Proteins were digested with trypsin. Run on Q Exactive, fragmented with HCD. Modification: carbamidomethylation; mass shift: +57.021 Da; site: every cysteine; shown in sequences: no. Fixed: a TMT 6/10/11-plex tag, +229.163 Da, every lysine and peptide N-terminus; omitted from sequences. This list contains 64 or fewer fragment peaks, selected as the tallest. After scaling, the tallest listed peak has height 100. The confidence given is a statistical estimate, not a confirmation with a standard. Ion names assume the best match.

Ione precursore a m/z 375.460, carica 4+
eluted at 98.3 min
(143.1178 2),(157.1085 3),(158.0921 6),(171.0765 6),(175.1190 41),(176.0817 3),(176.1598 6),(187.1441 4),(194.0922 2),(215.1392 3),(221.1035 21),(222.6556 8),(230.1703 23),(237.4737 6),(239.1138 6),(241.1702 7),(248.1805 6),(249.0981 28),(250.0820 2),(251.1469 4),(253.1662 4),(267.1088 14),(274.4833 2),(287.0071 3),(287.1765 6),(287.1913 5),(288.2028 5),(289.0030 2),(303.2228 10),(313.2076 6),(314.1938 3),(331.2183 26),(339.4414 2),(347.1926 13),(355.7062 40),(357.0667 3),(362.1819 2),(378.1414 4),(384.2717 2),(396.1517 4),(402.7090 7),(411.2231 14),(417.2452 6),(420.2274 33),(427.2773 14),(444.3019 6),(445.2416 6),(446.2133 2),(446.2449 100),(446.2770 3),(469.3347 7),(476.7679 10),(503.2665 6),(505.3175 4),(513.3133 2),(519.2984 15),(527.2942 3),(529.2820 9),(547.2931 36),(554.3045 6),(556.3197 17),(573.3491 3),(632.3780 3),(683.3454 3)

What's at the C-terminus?
Arginine, symbol R.

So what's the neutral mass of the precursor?
In daltons, 1497.811, from (m/z − 1.00728) × 4.

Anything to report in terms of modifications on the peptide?
No reportable modification.

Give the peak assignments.
157.1085 y1-H2O, 158.0921 y1-NH3, 175.1190 y1, 187.1441 internal TL-CO, 215.1392 internal TL, 222.6556 y3++, 230.1703 cleaved tag, 237.4737 y5+++, 239.1138 internal EH-CO, 249.0981 internal EH-H2O, 267.1088 internal EH, 287.1765 y4++, 303.2228 a1, 313.2076 y2-H2O, 314.1938 y2-NH3, 331.2183 b1, 347.1926 y5-NH3++, 355.7062 y5++, 378.1414 internal EHE-H2O, 396.1517 internal EHE, 411.2231 y6-H2O++, 420.2274 y6++, 427.2773 y3-NH3, 444.3019 y3, 446.2449 b2, 476.7679 y7++, 519.2984 a3, 527.2942 y8++, 529.2820 b3-H2O, 547.2931 b3, 556.3197 y4-NH3, 573.3491 y4

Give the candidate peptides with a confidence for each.
#1 TDTLEHELRR	0.99

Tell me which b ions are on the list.
b1, b2 and b3.

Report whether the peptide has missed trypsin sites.
Yes; the enzyme missed 1, after R9.